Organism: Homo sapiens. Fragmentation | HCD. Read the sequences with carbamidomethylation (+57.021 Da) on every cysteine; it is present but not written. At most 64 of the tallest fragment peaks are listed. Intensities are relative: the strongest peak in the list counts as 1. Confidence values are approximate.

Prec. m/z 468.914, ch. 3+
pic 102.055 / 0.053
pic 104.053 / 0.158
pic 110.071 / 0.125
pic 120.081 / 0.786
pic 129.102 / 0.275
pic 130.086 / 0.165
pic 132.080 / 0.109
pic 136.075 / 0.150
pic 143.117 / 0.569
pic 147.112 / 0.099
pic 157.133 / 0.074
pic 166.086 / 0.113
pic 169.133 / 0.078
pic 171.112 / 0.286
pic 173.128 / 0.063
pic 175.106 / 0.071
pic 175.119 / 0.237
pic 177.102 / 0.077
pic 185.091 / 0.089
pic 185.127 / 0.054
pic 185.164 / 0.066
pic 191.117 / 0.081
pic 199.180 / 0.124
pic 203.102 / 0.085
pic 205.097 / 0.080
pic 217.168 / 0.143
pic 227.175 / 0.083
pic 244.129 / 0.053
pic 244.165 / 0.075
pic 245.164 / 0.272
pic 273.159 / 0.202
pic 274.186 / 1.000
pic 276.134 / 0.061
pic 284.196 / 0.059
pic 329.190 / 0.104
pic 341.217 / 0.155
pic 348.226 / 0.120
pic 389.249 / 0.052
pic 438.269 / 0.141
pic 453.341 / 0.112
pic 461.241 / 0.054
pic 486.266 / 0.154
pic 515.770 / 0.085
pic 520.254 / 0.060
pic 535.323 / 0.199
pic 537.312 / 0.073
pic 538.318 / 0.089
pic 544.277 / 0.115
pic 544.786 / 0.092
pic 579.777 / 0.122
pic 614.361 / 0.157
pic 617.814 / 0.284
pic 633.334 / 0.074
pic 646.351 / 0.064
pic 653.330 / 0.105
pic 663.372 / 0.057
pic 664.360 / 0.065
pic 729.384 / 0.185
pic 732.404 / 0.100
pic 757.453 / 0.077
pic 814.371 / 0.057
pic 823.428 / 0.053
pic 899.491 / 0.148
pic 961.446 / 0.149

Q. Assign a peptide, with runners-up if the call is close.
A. VAFGMGIDKPDVR
Match probability: 99%

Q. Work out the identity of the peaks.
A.
* 104.05 = immonium M
* 120.08 = immonium F
* 143.12 = a2
* 171.11 = b2
* 175.12 = y1
* 177.10 = internal FG-28
* 205.10 = internal FG
* 244.13 = internal DK
* 274.19 = y2
* 276.13 = internal AFG
* 486.27 = y4
* 515.77 = y9^2
* 544.28 = y10^2
* 614.36 = y5
* 617.81 = y11^2
* 653.33 = y12^2
* 729.38 = y6
* 899.49 = y8

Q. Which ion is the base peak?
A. Peak at m/z 274.186, assigned y2: the last 2 residues (VR), charge 1+.

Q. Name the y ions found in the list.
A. y1, y2, y4, y5, y6, y8, y9, y10, y11 and y12.